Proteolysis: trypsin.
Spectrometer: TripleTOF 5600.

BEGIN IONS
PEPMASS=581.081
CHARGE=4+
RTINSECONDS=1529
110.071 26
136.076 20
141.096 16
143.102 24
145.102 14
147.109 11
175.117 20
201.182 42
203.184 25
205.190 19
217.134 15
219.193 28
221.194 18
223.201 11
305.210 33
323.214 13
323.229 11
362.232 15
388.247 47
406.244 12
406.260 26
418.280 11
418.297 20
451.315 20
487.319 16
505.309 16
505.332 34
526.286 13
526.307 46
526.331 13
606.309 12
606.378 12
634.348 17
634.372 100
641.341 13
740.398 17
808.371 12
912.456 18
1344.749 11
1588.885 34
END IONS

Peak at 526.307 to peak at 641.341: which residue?
With a residue mass of 115.027, aspartate (D) matches the gap of 115.034.

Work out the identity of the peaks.
y1 +R 175.117
y4 +HTI 526.307
y5 +D 641.341
y6 +V 740.398
y8 +GD 912.456
y9 +K(itraq8) 1344.749
y11 +PF 1588.885
b1 +(itraq8)-T 406.260
b2 +V 505.332
b3 +E 634.372
b2-H2O 487.319
a3 606.378
imm(H) 110.071
tag ion 305.210

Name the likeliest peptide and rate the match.
(itraq8)-TVEVPFK(itraq8)GDVDHTIR
Reliability: 99%